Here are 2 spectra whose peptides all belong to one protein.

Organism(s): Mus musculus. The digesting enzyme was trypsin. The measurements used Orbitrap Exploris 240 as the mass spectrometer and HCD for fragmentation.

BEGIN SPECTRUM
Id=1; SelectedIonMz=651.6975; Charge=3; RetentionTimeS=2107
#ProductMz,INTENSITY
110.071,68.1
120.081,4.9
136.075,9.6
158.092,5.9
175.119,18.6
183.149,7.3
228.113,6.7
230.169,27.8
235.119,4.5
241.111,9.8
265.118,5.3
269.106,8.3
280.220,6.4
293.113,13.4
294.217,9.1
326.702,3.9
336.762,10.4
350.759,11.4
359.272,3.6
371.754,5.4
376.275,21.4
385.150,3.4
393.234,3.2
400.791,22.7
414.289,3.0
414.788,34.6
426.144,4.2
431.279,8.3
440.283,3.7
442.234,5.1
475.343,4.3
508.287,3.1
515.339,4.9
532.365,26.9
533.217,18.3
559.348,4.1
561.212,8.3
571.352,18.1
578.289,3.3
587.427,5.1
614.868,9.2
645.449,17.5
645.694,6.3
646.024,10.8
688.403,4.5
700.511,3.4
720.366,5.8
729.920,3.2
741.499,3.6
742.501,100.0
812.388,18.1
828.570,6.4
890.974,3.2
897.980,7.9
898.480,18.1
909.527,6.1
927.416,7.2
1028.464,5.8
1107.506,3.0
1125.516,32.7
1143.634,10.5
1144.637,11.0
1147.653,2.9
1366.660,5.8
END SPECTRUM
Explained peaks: 175.119 = y1+ +R | 578.289 = y5+ | 812.388 = y7+ +SF | 927.416 = y8+ +D | 1028.464 = y9+ +T | 1125.516 = y10+ +P | 1366.660 = y12+ +LQ | 587.427 = b1+ +(tmt)-K(tmt) | 294.217 = b1++ | 700.511 = b2+ +L | 350.759 = b2++ | 828.570 = b3+ +Q | 414.788 = b3++ | 571.352 = b6++ +PTD | 614.868 = b7++ +S | 688.403 = b8++ +F | 158.092 = y1-NH3+ | 1107.506 = y10-H2O+ | 729.920 = b9-H2O++ | 645.694 = precursor-H2O+++ | 646.024 = precursor-NH3+++ | 120.081 = Imm-F | 230.169 = tag ion
Possible peptides:
- (tmt)-K(tmt)LQPTDSFTQSSR (confidence 99%)

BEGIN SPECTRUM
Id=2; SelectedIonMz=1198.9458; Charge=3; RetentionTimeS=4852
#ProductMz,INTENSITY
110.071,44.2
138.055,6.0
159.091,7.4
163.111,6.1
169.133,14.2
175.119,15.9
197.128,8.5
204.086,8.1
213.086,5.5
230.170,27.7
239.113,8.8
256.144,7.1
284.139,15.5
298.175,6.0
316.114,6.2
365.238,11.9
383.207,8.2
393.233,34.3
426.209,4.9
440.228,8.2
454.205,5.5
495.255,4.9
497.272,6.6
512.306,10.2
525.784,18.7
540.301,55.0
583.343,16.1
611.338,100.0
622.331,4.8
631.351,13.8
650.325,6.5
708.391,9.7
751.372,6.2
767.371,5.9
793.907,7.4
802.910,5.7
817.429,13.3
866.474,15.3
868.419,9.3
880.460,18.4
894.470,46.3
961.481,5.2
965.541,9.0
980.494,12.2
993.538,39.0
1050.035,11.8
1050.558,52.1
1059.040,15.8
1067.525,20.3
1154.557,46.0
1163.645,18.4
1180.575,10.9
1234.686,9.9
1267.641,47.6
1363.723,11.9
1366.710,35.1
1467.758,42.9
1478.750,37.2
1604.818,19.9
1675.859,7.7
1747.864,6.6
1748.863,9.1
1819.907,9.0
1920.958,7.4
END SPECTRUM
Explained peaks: 175.119 = y1+ +R | 631.351 = y5+ | 817.429 = y6+ +W | 980.494 = y7+ +Y | 1067.525 = y8+ +S | 1154.557 = y9+ +S | 1267.641 = y10+ +L | 1366.710 = y11+ +V | 1467.758 = y12+ +T | 1604.818 = y13+ +H | 802.910 = y13++ | 1675.859 = y14+ +A | 1819.907 = y16+ +GS | 1920.958 = y17+ +T | 1059.040 = y19++ +PV | 393.233 = b1+ +(tmt)-Y | 540.301 = b2+ +F | 611.338 = b3+ +A | 708.391 = b4+ +P | 894.470 = b5+ +W | 993.538 = b6+ +V | 1050.558 = b7+ +G | 1163.645 = b8+ +I | 1234.686 = b9+ +A | 1363.723 = b10+ +E | 1478.750 = b11+ +D | 793.907 = y13-H2O++ | 1050.035 = y19-H2O++ | 365.238 = a1+ | 512.306 = a2+ | 583.343 = a3+ | 866.474 = a5+ | 965.541 = a6+ | 169.133 = int PV-CO | 197.128 = int PV | 213.086 = int DP | 239.113 = int HT | 256.144 = int PW-CO | 284.139 = int PW | 298.175 = int PVT | 316.114 = int AED | 383.207 = int PWV | 440.228 = int PWVG | 110.071 = Imm-H | 159.091 = Imm-W | 230.170 = tag ion
Possible peptides:
- (tmt)-YFAPWVGIAEDPVTGSAHTVLSSYWSQQLR (confidence 99%)

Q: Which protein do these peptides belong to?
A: Phenazine biosynthesis-like domain-containing protein 1 (Pbld1, Q9DCG6).

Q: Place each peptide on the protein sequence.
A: KLQPTDSFTQSSR (52-64), YFAPWVGIAEDPVTGSAHTVLSSYWSQQLR (217-246).

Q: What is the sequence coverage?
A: Together they cover 43 out of 288 residues (15%).